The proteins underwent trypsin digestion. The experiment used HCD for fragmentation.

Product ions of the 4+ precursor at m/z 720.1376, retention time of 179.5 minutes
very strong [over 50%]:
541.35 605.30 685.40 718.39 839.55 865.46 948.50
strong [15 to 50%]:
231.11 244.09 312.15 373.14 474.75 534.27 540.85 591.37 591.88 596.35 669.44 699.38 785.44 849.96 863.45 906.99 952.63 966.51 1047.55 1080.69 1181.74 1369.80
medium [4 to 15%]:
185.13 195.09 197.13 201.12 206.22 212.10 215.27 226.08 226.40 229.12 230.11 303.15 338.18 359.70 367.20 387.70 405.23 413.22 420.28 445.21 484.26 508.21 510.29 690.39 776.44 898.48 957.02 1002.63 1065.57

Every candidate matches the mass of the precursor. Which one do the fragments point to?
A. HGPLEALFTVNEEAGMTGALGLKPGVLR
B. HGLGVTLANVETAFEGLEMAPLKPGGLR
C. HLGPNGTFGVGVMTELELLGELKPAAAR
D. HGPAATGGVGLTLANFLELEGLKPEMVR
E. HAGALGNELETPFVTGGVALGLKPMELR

Best fit: A
For the b and y ions, the match counts are 24 for A, 1 for B, 1 for C, 4 for D and 1 for E.

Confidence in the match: confident, 99%
Labelled peaks: 185.13 is internal AL; 195.09 is b2; 201.12 is internal TV; 212.10 is internal TGA-H2O; 226.08 is internal NE-H2O; 230.11 is internal TGA; 244.09 is internal NE; 303.15 is b6++; 359.70 is b7++; 373.14 is internal NEE; 405.23 is b4; 420.28 is y8++; 474.75 is b9-H2O++; 534.27 is b5; 540.85 is y11++; 541.35 is y5; 591.37 is y12++; 591.88 is y12++ isotope; 605.30 is b6; 669.44 is y6; 685.40 is y14++; 690.39 is a7; 718.39 is b7; 776.44 is y16-H2O++; 785.44 is y16++; 839.55 is y8; 849.96 is y17++; 865.46 is b8; 898.48 is y18-NH3++; 906.99 is y18++; 948.50 is b9-H2O; 952.63 is y9; 966.51 is b9; 1065.57 is b10; 1080.69 is y11; 1181.74 is y12; 1369.80 is y14